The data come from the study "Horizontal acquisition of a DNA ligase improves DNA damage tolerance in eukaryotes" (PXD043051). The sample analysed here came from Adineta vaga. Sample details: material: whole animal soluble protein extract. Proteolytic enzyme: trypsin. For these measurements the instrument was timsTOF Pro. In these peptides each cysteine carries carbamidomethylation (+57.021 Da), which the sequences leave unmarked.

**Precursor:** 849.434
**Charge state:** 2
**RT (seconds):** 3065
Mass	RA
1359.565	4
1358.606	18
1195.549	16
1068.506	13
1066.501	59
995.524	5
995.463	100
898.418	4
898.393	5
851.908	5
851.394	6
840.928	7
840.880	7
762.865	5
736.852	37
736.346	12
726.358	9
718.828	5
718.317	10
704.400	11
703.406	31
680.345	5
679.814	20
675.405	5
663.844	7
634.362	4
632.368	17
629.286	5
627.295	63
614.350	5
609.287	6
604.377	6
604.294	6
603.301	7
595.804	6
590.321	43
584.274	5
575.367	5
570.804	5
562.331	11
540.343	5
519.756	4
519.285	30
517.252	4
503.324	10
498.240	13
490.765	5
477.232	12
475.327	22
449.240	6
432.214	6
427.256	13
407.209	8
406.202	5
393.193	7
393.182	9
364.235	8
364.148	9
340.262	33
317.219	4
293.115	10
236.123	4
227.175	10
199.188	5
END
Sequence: ILIYEAPGDVPHDMK [low, 50%]; alternatively ILLYEAPGDVPHDMK [low, 50%]
These differ only by I and L, which have the same mass.
Precursor neutral mass: 1696.853 Da
Annotation under the best match:
- y9, 995.463
- y5, 627.295
- y10, 1066.501
- b3, 340.262
- b6, 703.406
- LIYE internal, 519.285
- a4, 475.327
- y12²⁺, 679.814
- y12, 1358.606
- b5, 632.368
- y11, 1195.549
- y9²⁺, 498.240
- y13²⁺, 736.346
- b2, 227.175
- b4, 503.324
- YE internal, 293.115
- y3, 393.182
- y6, 726.358
- p-NH3²⁺, 840.928
- a5, 604.377
- y5-H2O, 609.287
- b5-H2O, 614.350
- IYE internal, 406.202
- y8, 898.418